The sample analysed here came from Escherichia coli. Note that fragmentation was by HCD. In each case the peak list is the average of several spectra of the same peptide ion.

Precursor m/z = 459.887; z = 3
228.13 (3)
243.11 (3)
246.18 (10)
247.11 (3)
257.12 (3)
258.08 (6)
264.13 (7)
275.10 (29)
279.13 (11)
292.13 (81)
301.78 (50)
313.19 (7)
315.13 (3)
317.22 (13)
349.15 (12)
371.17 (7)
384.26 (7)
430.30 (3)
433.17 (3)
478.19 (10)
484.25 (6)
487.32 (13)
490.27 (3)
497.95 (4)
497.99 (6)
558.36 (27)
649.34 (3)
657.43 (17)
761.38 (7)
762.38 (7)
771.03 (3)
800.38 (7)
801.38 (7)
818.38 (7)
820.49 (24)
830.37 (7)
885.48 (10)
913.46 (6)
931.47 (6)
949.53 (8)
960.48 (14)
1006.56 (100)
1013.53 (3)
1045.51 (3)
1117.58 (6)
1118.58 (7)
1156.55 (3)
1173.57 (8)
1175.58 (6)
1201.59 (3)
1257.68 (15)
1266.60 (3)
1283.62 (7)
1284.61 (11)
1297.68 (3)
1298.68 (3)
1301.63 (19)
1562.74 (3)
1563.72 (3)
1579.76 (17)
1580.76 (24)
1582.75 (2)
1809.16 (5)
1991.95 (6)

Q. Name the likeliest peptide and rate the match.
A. YQGEY[Phospho]VAGLAVK, probability 0.99

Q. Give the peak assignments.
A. [(228.13, "internal VAG"), (246.18, "y2"), (264.13, "a2"), (275.10, "b2-NH3"), (292.13, "b2"), (313.19, "internal AGLA"), (315.13, "internal QGE"), (317.22, "y3"), (349.15, "b3"), (430.30, "y4"), (478.19, "b4"), (487.32, "y5"), (558.36, "y6"), (657.43, "y7")]

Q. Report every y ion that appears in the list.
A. y2, y3, y4, y5, y6 and y7.